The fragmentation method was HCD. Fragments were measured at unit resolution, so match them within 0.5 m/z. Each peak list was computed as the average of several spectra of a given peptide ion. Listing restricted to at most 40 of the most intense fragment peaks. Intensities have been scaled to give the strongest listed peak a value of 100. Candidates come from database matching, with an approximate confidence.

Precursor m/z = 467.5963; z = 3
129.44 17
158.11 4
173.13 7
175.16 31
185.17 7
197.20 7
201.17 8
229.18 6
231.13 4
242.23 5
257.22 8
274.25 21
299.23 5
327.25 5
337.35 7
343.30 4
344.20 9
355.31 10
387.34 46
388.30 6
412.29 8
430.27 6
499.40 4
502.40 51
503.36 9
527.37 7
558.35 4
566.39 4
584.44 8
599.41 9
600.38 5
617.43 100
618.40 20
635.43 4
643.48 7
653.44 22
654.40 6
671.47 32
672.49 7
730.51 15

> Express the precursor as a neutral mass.
M = (m/z − 1.00728) × 3 = 1399.767 Da.

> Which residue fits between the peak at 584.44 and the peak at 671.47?
Between the peaks lies a gap of 87.03, matching serine (S), for which the residue mass is 87.03.

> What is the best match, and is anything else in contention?
* KLIGDGSLDDLVR | secure

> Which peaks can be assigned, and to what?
{"y5": 617.43, "y4": 502.40, "y3": 387.34, "b7": 671.47, "y1": 175.16, "b7-H2O": 653.44, "y2": 274.25, "y5 13C": 618.40, "y6": 730.51, "b3": 355.31, "y5-H2O": 599.41, "y4 13C": 503.36, "y2-NH3": 257.22, "b4": 412.29, "b6": 584.44, "b5": 527.37, "b3-H2O": 337.35, "b7 13C": 672.49, "y3 13C": 388.30, "b2": 242.23, "y1-NH3": 158.11, "b6-H2O": 566.39}

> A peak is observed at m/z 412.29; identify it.
At m/z 412.29 the ion is b4, which denotes the first 4 residues (KLIG), charge 1+.

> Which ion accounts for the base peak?
What appears at m/z 617.43 is y5, namely the last 5 residues (DDLVR), charge 1+.

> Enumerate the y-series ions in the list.
y1, y2, y3, y4, y5 and y6.